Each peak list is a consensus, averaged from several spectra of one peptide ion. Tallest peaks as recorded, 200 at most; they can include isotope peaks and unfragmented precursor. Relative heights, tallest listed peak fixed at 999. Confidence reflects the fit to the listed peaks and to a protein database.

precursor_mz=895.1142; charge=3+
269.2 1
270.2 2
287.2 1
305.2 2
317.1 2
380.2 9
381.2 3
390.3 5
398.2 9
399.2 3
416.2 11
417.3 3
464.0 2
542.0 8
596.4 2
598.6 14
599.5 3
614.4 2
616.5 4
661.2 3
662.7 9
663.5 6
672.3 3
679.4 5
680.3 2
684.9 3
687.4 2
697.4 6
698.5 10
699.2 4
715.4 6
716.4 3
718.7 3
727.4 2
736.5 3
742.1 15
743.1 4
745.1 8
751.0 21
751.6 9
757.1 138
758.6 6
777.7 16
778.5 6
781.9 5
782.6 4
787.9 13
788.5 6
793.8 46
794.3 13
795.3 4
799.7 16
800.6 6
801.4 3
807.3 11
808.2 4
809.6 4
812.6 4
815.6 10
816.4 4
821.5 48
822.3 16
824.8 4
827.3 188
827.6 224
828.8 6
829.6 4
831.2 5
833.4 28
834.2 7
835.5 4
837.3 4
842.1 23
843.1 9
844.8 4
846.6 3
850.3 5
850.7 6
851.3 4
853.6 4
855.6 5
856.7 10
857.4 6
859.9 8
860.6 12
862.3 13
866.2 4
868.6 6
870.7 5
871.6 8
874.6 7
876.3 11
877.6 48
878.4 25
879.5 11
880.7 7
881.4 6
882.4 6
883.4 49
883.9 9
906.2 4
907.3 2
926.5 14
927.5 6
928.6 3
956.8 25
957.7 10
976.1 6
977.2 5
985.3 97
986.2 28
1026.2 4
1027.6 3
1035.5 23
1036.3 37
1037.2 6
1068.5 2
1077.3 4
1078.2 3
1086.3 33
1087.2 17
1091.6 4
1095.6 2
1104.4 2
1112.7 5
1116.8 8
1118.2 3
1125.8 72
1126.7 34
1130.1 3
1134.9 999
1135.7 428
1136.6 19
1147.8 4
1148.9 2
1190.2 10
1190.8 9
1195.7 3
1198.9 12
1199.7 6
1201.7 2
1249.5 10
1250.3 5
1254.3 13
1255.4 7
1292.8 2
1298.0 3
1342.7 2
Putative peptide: VSTQPTTGTQEASAELRPAAAPESGAR (0.99)
Chemical formula: C110H183N35O43
Calculated mass: 2682.3209 Da
Share of listed intensity explained: 47%
Stretches of unproven order: V1-Q4, T9-Q10, E11-R27
Explained peaks: 842.1 = y17^2, 956.8 = y19^2, 985.3 = y20^2, 1035.5 = y21^2, 1086.3 = y22^2, 1134.9 = y23^2, 757.1 = y23^3, 1125.8 = y23-H2O^2, 827.3 = y25-H2O^3

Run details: Species of origin: Rattus norvegicus. Fragmented using CID. MS2 resolution: low (0.5 m/z tolerance).